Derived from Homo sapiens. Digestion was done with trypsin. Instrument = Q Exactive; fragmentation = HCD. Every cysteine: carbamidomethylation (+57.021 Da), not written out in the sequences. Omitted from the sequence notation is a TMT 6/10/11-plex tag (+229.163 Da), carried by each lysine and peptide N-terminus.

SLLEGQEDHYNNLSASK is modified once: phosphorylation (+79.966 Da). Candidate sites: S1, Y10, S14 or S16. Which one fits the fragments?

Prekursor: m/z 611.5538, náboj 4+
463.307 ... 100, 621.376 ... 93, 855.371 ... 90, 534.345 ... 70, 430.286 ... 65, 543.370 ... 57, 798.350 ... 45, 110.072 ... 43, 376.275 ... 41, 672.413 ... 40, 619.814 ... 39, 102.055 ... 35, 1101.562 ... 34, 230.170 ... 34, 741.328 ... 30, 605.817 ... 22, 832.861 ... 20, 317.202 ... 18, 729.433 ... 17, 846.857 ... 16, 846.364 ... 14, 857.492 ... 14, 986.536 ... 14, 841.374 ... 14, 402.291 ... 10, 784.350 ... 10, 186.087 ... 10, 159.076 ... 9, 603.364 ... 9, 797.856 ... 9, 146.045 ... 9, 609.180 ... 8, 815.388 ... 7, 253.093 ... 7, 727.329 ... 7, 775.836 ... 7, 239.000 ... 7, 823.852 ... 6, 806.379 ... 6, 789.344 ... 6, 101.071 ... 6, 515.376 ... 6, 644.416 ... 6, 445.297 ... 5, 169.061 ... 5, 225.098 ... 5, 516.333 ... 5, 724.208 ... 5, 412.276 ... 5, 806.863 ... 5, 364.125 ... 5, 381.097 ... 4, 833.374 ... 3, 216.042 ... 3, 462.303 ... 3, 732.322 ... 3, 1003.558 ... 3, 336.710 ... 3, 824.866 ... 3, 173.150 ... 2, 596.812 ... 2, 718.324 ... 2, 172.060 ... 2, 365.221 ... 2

The site of modification is Y10; the peptide is SLLEGQEDHY[Phospho]NNLSASK. With the modification on Y10 there is a fit to y4 at 621.376, b11++ at 798.350 and b12++ at 855.371; with it on S14 there is not. y2 at 463.307, y4 at 621.376 and b12++ at 855.371: consistent with Y10, not with S16. On the basis of b2 at 430.286, b3 at 543.370 and b4 at 672.413, the site that fits is Y10, not S1.

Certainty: almost certain, 99%
Identified fragments: 463.307: y2; 621.376: y4; 855.371: b12++; 534.345: y3; 430.286: b2; 543.370: b3; 798.350: b11++; 110.072: imm H; 376.275: y1; 672.413: b4; 619.814: b9++; 102.055: imm E; 1101.562: b8; 230.170: cleaved tag; 741.328: b10++; 317.202: b1; 729.433: b5; 846.857: b12-NH3++; 846.364: b12-H2O++; 857.492: b6; 986.536: b7; 402.291: a2; 186.087: internal GQ; 159.076: internal SA; 603.364: y4-H2O; 609.180: internal HY[Phospho]NN; 253.093: internal DH; 789.344: b11-H2O++; 101.071: imm Q; 515.376: a3; 644.416: a4; 445.297: y2-H2O; 225.098: internal DH-CO; 516.333: y3-H2O; 412.276: b2-H2O; 381.097: internal HY[Phospho]; 216.042: imm Y(ph); 732.322: b10-H2O++